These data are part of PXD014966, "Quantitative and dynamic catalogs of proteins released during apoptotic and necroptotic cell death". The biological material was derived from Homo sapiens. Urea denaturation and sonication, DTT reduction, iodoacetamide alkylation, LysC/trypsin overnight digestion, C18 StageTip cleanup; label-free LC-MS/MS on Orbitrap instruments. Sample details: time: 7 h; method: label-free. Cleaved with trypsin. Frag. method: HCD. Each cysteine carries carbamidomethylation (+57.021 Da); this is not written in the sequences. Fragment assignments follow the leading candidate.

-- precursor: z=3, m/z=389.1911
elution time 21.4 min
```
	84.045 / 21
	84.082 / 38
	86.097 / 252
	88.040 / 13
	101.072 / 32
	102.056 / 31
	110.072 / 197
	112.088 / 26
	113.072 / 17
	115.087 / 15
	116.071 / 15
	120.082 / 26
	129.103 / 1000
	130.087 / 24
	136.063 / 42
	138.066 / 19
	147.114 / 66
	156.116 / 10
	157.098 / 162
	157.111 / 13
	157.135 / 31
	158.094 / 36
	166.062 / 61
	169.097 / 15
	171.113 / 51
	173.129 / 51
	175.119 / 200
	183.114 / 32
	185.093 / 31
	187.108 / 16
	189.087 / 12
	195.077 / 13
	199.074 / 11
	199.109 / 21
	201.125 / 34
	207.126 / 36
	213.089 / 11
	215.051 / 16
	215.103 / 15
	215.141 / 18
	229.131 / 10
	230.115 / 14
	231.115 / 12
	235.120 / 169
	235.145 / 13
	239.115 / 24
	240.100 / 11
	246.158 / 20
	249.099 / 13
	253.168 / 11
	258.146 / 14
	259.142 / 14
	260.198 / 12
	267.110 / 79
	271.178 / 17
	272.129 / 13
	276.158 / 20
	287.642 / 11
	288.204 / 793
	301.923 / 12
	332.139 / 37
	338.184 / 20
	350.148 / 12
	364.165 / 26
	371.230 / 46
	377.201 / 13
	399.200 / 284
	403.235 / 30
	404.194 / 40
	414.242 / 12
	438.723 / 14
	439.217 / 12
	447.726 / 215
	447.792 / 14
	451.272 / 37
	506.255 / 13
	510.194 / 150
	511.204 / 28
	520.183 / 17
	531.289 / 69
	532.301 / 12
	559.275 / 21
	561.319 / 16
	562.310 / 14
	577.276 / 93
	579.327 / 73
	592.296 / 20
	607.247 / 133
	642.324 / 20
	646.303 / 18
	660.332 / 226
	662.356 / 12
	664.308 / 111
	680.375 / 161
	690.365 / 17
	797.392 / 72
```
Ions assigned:
- 175.119: y1
- 288.204: y2
- 403.235: y3
- 531.289: y4
- 660.332: y5
- 797.392: y6
- 399.200: y6^2
- 447.726: y7^2
- 157.098: b2
- 158.094: y1-NH3
- 271.178: y2-NH3
- 642.324: y5-H2O
- 438.723: y7-H2O^2
- 439.217: y7-NH3^2
- 129.103: a2
- 185.093: int. DP-CO
- 187.108: int. VD-CO
- 207.126: int. PH-CO
- 213.089: int. DP
- 215.103: int. VD
- 235.120: int. PH
- 239.115: int. HE-CO
- 249.099: int. HE-H2O
- 267.110: int. HE
- 350.148: int. DPH
- 364.165: int. PHE
- 510.194: int. HEQD
- 607.247: int. PHEQD
- 84.045: imm(E-H2O)
- 86.097: imm(L/I)
- 88.040: imm(D)
- 101.072: imm(Q)
- 102.056: imm(E)
- 110.072: imm(H)
- 112.088: imm(R-NH3)
Sequences that fit:
1) GVDPHEQDIR | very strong
Modifications: none; Calculated mass: 1164.5523 Da; Mass error: -0.8 ppm; Cleavages seen: 8 of 9; Protein match: Ras-related protein Rab-44 (RAB44, Q7Z6P3); Species: Homo sapiens